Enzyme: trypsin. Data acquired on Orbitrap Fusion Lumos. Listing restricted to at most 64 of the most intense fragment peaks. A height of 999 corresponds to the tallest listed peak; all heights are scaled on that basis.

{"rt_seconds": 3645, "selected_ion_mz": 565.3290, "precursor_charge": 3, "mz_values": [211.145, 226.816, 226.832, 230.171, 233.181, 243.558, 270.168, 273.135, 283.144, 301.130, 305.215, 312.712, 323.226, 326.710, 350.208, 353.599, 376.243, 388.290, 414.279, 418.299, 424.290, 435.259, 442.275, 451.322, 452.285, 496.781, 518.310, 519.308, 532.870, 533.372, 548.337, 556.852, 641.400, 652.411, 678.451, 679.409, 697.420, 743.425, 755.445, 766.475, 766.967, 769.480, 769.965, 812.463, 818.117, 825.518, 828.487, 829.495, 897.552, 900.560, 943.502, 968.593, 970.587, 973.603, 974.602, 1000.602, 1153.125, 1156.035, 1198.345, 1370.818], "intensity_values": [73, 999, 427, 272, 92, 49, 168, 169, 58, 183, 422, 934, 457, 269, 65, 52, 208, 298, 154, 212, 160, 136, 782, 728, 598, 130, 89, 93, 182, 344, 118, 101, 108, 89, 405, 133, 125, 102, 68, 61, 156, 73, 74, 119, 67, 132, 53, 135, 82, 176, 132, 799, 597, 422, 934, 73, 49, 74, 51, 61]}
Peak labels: 451.322 y1+, 641.400 y2+, 755.445 y3+, 812.463 y4+, 943.502 y5+, 442.275 b1+, 270.168 b2++, 652.411 b3+, 326.710 b3++, 376.243 b4++, 414.279 a1+, 305.215 whole tag
Match: [+304.2071]-HPLVMGNW[+3.9949]K[+304.2071]
Confidence: probable
Monoisotopic mass: 1692.9631 Da; Error: +1.2 ppm; Matched intensity: 23%; Cleavages seen: 8 of 8; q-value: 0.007; Observed mass: 1692.965 Da